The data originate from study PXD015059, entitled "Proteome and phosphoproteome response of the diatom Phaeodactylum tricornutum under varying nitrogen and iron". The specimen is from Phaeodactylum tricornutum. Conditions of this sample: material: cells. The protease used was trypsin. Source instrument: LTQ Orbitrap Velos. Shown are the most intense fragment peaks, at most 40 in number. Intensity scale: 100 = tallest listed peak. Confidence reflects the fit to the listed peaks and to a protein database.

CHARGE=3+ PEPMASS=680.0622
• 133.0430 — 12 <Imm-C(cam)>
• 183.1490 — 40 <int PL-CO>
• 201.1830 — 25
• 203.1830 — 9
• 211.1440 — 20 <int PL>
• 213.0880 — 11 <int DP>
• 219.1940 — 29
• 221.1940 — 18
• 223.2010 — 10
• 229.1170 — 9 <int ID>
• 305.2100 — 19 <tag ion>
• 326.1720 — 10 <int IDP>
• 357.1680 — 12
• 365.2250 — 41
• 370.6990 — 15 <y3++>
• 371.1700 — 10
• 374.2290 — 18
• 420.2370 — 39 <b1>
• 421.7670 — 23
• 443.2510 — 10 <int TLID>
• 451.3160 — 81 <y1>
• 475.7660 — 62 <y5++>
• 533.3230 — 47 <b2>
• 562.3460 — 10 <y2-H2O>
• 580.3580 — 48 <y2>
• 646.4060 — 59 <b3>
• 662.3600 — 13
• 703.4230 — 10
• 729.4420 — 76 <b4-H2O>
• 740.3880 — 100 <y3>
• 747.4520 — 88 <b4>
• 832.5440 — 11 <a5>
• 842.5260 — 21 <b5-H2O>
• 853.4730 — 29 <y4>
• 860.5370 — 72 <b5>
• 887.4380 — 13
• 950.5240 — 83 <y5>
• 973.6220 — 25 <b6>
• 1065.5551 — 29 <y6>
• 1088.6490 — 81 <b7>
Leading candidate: [iTRAQ8plex]-DLLTLIDPLC[Carbamidomethyl]EK[iTRAQ8plex], probability 99%
Modified residues: an iTRAQ 8-plex tag on the N-terminus, carbamidomethylation on C10 and an iTRAQ 8-plex tag on K12; Chemical formula: C77[13C]14H156N20[15N]2O27S; Mass error: +0.3 ppm; Matched intensity: 83%; Backbone bonds with an ion: 11 of 11; Protein: Uncharacterized protein (PTTT1_LOCUS26709, A0A8J9SAN1)